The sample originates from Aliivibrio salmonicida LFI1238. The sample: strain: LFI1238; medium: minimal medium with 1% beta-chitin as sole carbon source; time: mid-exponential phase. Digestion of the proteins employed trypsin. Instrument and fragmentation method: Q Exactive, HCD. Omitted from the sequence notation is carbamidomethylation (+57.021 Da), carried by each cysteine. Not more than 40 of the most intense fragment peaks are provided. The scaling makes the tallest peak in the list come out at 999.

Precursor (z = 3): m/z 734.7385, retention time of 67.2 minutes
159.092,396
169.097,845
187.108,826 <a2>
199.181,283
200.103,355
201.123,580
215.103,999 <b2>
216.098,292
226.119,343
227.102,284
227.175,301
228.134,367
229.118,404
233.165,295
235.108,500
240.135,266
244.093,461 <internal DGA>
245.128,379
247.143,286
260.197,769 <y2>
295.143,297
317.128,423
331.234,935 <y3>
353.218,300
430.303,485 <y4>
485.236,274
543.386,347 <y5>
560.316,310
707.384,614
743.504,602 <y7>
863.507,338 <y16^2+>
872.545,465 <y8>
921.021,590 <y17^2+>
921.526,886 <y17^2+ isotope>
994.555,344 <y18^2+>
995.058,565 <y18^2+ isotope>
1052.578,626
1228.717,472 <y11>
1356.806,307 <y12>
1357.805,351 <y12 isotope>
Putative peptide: VDFDGAQLKENLESLLVALK
Reliability: 0.99
Mods: none
Monoisotopic mass: 2201.1943 Da
Mass error: -0.3 ppm
Share of listed intensity explained: 52%
Backbone bonds with an ion: 11 of 19
Protein match: Large ribosomal subunit protein uL1 (rplA, B6ENR6)
Precursor neutral mass: 2201.194 Da